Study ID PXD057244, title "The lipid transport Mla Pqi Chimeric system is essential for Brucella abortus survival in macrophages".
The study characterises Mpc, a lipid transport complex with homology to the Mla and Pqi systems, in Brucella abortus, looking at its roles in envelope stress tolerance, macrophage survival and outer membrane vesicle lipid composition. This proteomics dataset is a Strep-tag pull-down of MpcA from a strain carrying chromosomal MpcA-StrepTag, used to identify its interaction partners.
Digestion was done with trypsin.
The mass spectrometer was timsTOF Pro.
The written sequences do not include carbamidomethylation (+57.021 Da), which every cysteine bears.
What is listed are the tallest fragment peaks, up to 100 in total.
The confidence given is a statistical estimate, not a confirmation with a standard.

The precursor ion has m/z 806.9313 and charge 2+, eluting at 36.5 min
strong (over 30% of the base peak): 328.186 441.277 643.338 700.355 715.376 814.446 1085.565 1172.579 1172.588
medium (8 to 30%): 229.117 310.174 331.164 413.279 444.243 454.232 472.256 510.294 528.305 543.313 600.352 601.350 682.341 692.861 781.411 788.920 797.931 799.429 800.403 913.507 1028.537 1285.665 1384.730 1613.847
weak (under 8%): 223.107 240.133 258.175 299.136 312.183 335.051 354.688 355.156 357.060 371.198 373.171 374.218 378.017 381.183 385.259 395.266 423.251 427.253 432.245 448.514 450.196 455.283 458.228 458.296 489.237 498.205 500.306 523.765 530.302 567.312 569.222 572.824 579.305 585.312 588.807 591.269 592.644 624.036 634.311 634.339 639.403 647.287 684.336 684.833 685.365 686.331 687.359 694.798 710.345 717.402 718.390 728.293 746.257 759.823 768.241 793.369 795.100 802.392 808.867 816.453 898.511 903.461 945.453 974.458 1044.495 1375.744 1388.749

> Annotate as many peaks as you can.
385.26: y3, 600.35: y6, 715.38: y7, 814.45: y8, 913.51: y9, 1028.54: y10, 1085.57: y11, 1172.59: y12, 1285.67: y13, 643.34: y13^2, 229.12: b2, 328.19: b3, 441.28: b4, 528.31: b5, 700.36: b7, 799.43: b8, 1384.73: b14, 692.86: b14^2, 634.34: y13-18^2, 310.17: b3-18, 510.29: b5-18, 567.31: b6-18, 682.34: b7-18, 781.41: b8-18, 684.34: b14-17^2, 413.28: a4, 797.93: prec-18^2, 373.17: internal-ISGD, 684.83: b14-17^2+i

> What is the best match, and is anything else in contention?
- EVVISGDVVDGSARPL (confidence 99%)

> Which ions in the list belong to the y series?
y3, y6, y7, y8, y9, y10, y11, y12 and y13.

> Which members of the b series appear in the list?
b2, b3, b4, b5, b7, b8 and b14.